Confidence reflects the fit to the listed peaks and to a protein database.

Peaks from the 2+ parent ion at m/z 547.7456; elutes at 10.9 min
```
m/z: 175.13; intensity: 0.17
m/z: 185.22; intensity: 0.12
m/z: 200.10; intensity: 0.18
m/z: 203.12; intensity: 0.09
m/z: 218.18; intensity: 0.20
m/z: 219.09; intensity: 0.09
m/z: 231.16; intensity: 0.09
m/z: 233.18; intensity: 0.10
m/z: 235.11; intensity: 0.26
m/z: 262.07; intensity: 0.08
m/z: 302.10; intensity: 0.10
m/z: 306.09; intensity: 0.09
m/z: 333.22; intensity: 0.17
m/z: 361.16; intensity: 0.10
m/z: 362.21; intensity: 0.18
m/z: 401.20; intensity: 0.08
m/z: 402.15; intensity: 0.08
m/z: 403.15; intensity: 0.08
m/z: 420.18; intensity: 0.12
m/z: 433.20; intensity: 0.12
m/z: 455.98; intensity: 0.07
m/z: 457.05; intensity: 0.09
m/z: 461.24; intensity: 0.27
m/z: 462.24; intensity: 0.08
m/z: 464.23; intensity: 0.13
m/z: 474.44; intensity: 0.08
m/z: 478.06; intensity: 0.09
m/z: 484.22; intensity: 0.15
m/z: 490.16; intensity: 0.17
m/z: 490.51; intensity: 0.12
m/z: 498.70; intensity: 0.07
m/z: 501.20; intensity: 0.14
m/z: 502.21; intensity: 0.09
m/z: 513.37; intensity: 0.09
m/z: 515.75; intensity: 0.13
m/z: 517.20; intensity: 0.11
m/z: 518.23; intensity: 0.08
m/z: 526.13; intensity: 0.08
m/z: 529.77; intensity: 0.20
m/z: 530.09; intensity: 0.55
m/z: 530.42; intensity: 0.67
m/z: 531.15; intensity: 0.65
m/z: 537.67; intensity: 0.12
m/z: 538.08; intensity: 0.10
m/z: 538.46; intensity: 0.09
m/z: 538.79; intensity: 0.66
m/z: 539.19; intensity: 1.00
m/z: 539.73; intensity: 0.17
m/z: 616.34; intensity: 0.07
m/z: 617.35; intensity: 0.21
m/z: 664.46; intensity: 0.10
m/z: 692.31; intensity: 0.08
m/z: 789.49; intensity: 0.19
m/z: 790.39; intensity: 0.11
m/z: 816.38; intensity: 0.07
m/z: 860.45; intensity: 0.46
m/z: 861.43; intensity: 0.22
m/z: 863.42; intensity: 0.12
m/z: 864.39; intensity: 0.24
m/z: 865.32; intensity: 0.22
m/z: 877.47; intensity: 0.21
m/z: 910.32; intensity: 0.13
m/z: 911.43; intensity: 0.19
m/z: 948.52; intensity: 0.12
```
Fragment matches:
539.19,precursor-H2O^2+
860.45,y9
461.24,y4
235.11,b2
861.43,y9 13C
617.35,y6
789.49,y8
333.22,y3
175.13,y1
790.39,y8 13C
517.20,b6-H2O
306.09,b3
262.07,y2
462.24,y4 13C
816.38,b9-NH3
616.34,b7-H2O
Candidates, best first:
1) SM(ox)AGDGVQASR (99%)
Chemical formula: C41H71N15O18S
Theoretical neutral mass: 1093.4822 Da
Explained intensity: 31%
Bonds covered: 7 of 10
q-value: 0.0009
From protein: ShKT domain-containing protein (AB1Y20_022548, A0AB34JHW3)
Location: 304-314
Organism: Prymnesium parvum

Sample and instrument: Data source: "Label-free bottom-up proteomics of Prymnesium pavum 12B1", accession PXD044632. Organism: Prymnesium parvum. Experimental condition: strain: 12B1; material: lyophilized cell pellet; extract: tryptic peptides (urea/SDS lysate). The digestion used trypsin. MS/MS on Orbitrap Fusion, fragmentation by CID. Fragment tolerance: 0.5 m/z.